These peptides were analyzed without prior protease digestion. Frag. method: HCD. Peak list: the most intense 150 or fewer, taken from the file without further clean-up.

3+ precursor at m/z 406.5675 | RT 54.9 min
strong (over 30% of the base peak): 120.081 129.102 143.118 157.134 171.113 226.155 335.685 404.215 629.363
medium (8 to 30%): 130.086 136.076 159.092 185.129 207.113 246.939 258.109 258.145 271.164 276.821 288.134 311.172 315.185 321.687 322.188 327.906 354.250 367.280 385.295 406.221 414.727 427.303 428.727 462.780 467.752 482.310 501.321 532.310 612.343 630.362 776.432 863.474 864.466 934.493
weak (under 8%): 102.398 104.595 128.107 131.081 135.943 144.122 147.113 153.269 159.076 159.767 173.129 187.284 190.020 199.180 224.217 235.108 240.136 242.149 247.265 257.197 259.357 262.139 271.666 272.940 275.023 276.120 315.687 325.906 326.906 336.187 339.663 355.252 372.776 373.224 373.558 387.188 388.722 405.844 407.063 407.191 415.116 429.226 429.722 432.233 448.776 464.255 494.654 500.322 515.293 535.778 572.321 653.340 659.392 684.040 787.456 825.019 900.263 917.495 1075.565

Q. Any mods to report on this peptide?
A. Negative.

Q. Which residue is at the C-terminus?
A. Glutamate (E).

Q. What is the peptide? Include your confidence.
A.
#1 LAVASFPKKQE (prob. 99%)

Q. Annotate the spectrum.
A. 120.081 F immonium, 157.134 a2, 185.129 b2, 242.149 AVA internal, 258.109 y2-H2O, 258.145 y4-NH3^2+, 276.120 y2, 315.185 y5^2+, 315.687 y5^2+ isotope, 354.250 PKK internal, 355.252 PKK internal isotope, 373.224 FPK internal, 387.188 y3-NH3, 388.722 y6^2+, 404.215 y3, 432.233 y7^2+, 467.752 y8^2+, 482.310 PKKQ internal, 501.321 FPKK internal, 532.310 y4, 612.343 y5-NH3, 629.363 y5, 630.362 y5 isotope, 776.432 y6, 934.493 y8